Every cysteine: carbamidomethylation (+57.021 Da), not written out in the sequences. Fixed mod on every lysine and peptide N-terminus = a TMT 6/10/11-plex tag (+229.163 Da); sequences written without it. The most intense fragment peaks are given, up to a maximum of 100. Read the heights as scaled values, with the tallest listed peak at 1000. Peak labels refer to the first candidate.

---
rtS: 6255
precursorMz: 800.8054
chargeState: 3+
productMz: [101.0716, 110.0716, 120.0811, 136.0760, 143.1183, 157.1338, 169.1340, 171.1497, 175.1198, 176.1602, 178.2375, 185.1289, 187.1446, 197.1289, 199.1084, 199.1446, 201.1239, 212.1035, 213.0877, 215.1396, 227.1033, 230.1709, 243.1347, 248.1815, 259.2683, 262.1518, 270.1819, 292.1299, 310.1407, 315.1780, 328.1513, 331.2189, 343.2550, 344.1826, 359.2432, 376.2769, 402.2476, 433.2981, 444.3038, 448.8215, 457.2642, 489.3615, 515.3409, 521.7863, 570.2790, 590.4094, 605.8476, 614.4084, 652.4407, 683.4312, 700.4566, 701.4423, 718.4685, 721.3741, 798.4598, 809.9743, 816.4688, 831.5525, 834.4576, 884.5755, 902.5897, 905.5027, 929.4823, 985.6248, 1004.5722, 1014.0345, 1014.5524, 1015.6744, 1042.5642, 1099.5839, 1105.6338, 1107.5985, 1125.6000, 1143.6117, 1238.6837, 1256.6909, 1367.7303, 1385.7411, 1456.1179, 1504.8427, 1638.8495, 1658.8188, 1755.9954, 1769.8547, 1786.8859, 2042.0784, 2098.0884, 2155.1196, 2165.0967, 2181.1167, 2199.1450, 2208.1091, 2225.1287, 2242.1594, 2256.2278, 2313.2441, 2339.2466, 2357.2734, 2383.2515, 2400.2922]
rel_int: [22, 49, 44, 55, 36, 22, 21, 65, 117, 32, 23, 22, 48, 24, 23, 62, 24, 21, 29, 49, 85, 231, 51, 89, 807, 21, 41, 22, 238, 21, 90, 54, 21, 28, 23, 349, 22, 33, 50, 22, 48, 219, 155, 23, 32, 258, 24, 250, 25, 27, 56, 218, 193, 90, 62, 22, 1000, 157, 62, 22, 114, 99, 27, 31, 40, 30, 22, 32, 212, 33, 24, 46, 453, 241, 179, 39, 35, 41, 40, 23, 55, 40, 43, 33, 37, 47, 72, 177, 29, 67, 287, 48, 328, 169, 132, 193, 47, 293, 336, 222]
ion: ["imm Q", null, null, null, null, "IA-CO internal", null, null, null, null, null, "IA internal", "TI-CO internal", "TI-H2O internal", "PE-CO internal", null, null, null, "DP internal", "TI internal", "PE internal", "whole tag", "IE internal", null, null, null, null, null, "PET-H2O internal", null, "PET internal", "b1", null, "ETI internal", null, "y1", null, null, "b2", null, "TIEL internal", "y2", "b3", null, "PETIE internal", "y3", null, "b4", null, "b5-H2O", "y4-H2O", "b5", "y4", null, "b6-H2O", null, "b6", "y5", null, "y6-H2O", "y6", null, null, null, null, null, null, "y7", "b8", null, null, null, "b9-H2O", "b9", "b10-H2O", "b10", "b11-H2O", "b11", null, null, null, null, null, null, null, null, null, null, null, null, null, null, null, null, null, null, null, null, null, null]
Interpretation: TIAVSDPETIELAIQTLK
Probability: 0.99
Bond coverage: 16 of 17
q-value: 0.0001
Protein match: Malonyl CoA-acyl carrier protein transacylase (fabD, P71019)
Protein's organism: Bacillus subtilis
Observed mass: 2399.394 Da

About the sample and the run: In terms of species, the sample is from Bacillus subtilis PY79. Experimental condition: strain: PY79; material: mature spores; extract: high pH reversed-phase peptide fraction; fraction: 5. Proteolytic enzyme: trypsin. Data were collected on Orbitrap Fusion.